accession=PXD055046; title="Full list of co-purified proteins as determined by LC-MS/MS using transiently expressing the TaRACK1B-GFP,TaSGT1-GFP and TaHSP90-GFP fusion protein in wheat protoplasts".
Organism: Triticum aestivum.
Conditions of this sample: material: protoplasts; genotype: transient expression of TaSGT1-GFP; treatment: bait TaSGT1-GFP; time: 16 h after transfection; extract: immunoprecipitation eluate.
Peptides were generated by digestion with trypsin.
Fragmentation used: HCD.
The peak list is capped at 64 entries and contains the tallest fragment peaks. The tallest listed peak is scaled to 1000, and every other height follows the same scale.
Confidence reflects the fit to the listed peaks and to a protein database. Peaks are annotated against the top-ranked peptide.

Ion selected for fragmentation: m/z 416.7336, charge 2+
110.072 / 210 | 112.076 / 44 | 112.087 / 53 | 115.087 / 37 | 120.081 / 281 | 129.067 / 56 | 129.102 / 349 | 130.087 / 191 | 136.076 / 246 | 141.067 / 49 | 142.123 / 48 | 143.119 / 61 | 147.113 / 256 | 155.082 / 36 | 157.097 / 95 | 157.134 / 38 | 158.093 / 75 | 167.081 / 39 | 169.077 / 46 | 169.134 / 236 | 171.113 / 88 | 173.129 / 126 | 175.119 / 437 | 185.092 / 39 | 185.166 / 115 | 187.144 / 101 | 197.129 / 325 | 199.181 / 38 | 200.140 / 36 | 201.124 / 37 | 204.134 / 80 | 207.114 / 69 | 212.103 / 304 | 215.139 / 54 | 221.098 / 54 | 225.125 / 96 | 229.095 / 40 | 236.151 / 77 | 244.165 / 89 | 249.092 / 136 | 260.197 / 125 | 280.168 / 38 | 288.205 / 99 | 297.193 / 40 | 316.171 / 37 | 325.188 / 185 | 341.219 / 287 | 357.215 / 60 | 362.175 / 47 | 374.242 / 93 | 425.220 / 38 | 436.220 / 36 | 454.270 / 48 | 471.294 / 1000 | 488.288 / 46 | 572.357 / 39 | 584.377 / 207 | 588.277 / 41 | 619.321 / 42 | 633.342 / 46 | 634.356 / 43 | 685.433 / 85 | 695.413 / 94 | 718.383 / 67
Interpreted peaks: y1+ +K at 147.113, y2+ +I at 260.197, y3+ +N at 374.242, y4+ +P at 471.294, y4++ at 236.151, y5+ +L at 584.377, y6+ +T at 685.433, b2+ +M[+15.9949]T at 249.092, b3+ +L at 362.175, y1-H2O+ at 129.102, y1-NH3+ at 130.087, y3-NH3+ at 357.215, y4-NH3+ at 454.270, b2-CH4SO+ at 185.092, a2+ at 221.098, int(LPN) at 325.188
Best candidate: M[+15.9949]TLPNIK [firm, 99%]
Modifications: oxidation on M1 | Error: +0.3 ppm | Intensity explained: 39% | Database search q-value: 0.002 | Order taken from the database: none